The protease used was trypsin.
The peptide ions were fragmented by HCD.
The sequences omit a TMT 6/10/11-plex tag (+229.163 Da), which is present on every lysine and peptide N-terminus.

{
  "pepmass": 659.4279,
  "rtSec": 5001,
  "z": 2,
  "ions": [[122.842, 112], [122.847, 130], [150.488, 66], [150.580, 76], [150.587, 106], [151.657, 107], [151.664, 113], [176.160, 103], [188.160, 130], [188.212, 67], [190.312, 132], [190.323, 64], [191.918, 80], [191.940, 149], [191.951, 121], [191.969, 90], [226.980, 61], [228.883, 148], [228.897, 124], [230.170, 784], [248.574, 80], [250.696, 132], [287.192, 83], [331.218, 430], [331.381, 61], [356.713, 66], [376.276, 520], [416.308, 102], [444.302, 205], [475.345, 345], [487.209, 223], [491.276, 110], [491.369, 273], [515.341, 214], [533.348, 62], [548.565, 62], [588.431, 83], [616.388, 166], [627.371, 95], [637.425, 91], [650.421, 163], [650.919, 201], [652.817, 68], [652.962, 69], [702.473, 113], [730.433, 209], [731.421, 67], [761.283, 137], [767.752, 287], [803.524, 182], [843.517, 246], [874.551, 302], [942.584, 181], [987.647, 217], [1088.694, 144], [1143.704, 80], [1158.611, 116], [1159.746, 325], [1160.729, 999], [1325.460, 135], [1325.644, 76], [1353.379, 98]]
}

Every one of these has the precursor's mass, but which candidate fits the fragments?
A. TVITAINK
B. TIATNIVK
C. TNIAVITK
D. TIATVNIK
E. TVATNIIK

B - TIATNIVK.

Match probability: 99%
Interpreted peaks:
y1	376.276
y2	475.345
y3	588.431
y4	702.473
y5	803.524
y6	874.551
y7	987.647
b1	331.218
b2	444.302
b3	515.341
b4	616.388
b5	730.433
b6	843.517
b7	942.584
a2	416.308
parent-H2O^2	650.421
parent-NH3^2	650.919
cleaved tag	230.170